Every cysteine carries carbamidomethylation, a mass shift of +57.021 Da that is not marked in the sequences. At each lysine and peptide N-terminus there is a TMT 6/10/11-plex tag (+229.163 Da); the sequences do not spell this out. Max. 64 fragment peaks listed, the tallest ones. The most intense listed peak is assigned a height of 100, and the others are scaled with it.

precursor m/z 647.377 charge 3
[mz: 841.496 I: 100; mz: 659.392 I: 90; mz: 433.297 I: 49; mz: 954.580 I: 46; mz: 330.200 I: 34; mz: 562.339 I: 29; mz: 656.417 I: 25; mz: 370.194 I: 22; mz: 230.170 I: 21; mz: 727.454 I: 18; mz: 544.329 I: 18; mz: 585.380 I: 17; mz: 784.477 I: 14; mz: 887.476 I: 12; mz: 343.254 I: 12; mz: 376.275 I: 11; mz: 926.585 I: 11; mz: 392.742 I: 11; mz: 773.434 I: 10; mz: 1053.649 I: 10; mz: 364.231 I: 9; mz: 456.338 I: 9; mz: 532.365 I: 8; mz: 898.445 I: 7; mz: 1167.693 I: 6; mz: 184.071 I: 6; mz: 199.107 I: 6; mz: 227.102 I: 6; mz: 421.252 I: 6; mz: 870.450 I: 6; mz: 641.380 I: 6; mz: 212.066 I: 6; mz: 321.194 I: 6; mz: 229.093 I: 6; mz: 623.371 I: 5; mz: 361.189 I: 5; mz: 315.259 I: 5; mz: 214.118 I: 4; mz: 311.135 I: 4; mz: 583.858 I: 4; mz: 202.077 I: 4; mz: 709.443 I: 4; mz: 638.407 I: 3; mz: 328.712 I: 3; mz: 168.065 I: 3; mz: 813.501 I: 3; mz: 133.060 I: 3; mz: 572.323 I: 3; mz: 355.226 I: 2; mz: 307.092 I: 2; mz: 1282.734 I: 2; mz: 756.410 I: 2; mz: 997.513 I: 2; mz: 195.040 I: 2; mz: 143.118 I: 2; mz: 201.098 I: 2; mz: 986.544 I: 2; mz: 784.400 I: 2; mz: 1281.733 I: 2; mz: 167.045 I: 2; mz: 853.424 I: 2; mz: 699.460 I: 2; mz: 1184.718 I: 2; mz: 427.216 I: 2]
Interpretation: IIEAAGGLVNNPEGK (99%)
Molecular formula: C80[13C]8H148N20[15N]2O26 | Matched intensity: 82% | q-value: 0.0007 | From protein: NUDIX domain-containing protein (EU348_03555, A0A411DIT4) | Measured neutral mass: 1939.109 Da | Order not fixed by the main ion series: none
Peaks accounted for:
  199.107 int PE-CO
  201.098 int NN-CO
  214.118 int VN
  227.102 int PE
  229.093 int NN
  230.170 whole tag
  315.259 a1
  321.194 y4-H2O++
  330.200 y4++
  343.254 b1
  376.275 y1
  433.297 y2
  456.338 b2
  544.329 y3-H2O
  562.339 y3
  585.380 b3
  638.407 b4-H2O
  641.380 parent-H2O+++
  656.417 b4
  659.392 y4
  699.460 a5
  709.443 b5-H2O
  727.454 b5
  756.410 y5-NH3
  773.434 y5
  784.477 b6
  813.501 a7
  841.496 b7
  870.450 y6-NH3
  887.476 y6
  926.585 a8
  954.580 b8
  986.544 y7
  1053.649 b9
  1167.693 b10
  1281.733 b11
  1282.734 b11 13C

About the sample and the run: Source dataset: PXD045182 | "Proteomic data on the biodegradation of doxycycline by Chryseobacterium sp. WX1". Biological source: Chryseobacterium sp. P567. Conditions of this sample: strain: WX1; material: cells; time: 24 h; medium: doxycycline degradation medium. Digested with trypsin. Setup: Orbitrap Exploris 480, HCD.